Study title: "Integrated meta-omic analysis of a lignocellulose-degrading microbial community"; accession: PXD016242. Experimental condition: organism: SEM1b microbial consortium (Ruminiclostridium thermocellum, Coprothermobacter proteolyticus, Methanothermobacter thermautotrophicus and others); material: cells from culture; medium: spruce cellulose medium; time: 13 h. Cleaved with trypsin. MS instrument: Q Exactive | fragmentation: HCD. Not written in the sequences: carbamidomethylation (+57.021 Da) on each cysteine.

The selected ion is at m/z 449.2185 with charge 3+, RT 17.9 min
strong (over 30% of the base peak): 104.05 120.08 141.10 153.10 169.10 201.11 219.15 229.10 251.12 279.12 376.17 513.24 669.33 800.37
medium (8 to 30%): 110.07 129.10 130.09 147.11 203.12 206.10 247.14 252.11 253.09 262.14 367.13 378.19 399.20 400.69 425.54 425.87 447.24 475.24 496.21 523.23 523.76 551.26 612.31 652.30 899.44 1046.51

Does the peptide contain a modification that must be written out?
No, there is none to report.

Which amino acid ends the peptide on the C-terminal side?
Lysine (K)

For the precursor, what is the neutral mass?
1344.634 Da = 3 × (m/z − 1.00728).

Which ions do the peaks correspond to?
147.11 y1 +K | 262.14 y2 +D | 399.20 y3 +H | 513.24 y4 +N | 612.31 y5 +V | 669.33 y6 +G | 800.37 y7 +M | 400.69 y7 2+ | 899.44 y8 +V | 1046.51 y9 +F | 523.76 y9 2+ | 425.54 y11 3+ +PM | 169.10 b2 +AP | 129.10 y1-H2O | 130.09 y1-NH3 | 496.21 y4-NH3 | 652.30 y6-NH3 | 141.10 a2 | 201.11 int(PM-CO) | 219.15 int(FV-CO) | 229.10 int(PM) | 247.14 int(FV) | 251.12 int(MF-CO) | 252.11 int(NH) | 253.09 int(HD) | 279.12 int(MF) | 367.13 int(NHD) | 376.17 int(PMF) | 378.19 int(MFV) | 475.24 int(PMFV) | 104.05 imm M | 110.07 imm H | 120.08 imm F | 425.87 y11 3+ isotope

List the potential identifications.
  APMFVMGVNHDK, very high